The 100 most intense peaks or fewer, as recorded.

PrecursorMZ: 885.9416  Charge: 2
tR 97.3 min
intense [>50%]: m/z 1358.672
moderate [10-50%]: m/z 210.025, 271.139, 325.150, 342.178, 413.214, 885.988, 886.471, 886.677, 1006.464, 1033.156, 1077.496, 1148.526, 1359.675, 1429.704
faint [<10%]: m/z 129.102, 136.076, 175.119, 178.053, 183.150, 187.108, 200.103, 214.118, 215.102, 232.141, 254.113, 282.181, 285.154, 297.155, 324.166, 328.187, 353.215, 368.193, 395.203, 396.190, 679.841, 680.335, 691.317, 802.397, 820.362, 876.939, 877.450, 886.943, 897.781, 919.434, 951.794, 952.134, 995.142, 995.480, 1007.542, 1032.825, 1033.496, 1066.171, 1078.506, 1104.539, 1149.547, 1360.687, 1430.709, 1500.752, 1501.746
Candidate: QAAAAPLAASVEQEMQR
Reliability: 99%
PTMs: none
Molecular formula: C73H123N23O26S
Theoretical neutral mass: 1769.8730 Da
Mass error: -2.5 ppm
Share of listed intensity explained: 64%
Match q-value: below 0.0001
Neutral mass: 1769.869 Da
Marked peaks: 175.119 y1; 187.108 int SV; 200.103 b2; 214.118 int AAA; 254.113 b3-NH3; 271.139 b3; 282.181 int APL; 285.154 int AAAA; 324.166 b4-H2O; 325.150 b4-NH3; 342.178 b4; 353.215 int AAPL; 395.203 b5-H2O; 396.190 b5-NH3; 413.214 b5; 679.841 y12++; 691.317 y5; 820.362 y6; 876.939 precursor-H2O++; 919.434 y7; 1006.464 y8; 1077.496 y9; 1078.506 y9 iso1; 1148.526 y10; 1358.672 y12; 1359.675 y12 iso1; 1360.687 y12 iso2; 1429.704 y13; 1430.709 y13 iso1; 1500.752 y14; 1501.746 y14 iso1

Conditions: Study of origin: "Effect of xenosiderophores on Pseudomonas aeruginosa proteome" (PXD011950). The sample was sourced from Pseudomonas aeruginosa PAO1. Recorded for this sample: strain: PAO1; material: cell lysate; medium: iron-starvation medium. Enzyme: trypsin. Spectra from Q Exactive.